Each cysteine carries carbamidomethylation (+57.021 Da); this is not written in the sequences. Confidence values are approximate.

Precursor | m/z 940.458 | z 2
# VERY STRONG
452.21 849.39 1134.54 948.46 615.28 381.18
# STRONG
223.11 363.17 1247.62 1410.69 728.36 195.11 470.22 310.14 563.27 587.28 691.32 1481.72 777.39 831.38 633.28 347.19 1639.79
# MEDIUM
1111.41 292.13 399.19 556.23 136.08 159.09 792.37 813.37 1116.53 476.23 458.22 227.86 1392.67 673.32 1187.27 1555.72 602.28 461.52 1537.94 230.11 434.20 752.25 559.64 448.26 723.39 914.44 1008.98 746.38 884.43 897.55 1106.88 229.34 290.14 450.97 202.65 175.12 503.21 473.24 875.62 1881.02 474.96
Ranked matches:
#1 (ac)-TPSAAYLWVGTGASEAEK: confident, 99%
Cleavages seen: 12 of 17
Organism: Homo sapiens
Order taken from the database: T1-P2, S3-A4, G12-A13, A16-K18
Labelled peaks: y3 = 347.19, y4 = 476.23, y5 = 563.27, y7 = 691.32, y8 = 792.37, y9 = 849.39, y10 = 948.46, y11 = 1134.54, y12 = 1247.62, y13 = 1410.69, y14 = 1481.72, y16 = 1639.79, b4 = 399.19, b5 = 470.22, b6 = 633.28, b7 = 746.38, y4-H2O = 458.22, y7-H2O = 673.32, y9-H2O = 831.38, y11-H2O = 1116.53, b2-H2O = 223.11, b3-H2O = 310.14, b4-H2O = 381.18, b5-H2O = 452.21, b6-H2O = 615.28, b7-H2O = 728.36, b8-H2O = 914.44, int SAA = 230.11, imm. Y = 136.08, imm. W = 159.09

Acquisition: Sample: Homo sapiens. The sample: clinical group: histologically normal; time: adult; material: testis; extract: SDS-PAGE gel protein fractionation; method: gel fractionation, LTQ Orbitrap Elite; fraction: 09. Enzyme used for proteolysis: trypsin. Fragmentation was done with HCD.